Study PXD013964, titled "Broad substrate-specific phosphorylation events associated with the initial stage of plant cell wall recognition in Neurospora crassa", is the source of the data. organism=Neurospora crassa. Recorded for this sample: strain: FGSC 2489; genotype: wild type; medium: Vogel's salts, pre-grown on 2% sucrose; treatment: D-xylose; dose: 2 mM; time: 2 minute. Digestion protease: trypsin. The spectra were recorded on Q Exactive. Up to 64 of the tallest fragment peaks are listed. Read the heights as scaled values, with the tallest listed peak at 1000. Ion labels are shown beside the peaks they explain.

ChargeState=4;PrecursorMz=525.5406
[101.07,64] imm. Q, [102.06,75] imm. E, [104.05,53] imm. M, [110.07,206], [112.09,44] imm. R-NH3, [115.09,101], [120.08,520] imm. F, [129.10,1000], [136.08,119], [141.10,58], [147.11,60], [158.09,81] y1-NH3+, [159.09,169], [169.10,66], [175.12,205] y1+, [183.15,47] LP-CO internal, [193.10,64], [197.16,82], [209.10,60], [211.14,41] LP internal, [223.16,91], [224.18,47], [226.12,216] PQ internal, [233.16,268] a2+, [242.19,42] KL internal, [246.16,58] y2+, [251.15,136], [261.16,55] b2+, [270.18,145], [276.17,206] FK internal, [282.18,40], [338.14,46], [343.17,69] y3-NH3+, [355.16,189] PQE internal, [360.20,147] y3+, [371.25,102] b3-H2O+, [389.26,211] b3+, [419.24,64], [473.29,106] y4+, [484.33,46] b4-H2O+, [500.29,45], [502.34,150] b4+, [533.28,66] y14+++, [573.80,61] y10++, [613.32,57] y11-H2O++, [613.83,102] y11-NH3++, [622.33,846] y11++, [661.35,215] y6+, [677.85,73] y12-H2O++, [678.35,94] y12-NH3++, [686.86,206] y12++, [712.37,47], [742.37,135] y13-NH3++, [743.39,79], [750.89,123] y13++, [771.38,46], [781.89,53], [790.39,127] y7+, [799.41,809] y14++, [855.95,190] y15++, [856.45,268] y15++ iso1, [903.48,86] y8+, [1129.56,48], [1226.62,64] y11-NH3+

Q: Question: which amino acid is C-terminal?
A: R, that is, arginine.

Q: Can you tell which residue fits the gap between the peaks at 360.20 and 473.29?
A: Observed difference: 113.09. Matching residue: leucine or isoleucine (L/I). Residue mass: 113.08.

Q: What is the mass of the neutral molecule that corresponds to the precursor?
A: That works out to 2098.133 Da: (m/z − 1.00728) × 4.

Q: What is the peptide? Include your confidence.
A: LFKLPQEPSRLEGMLNAR - 99%

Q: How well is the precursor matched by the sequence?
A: Compared with the calculated m/z (525.5412), the error amounts to -1.2 ppm.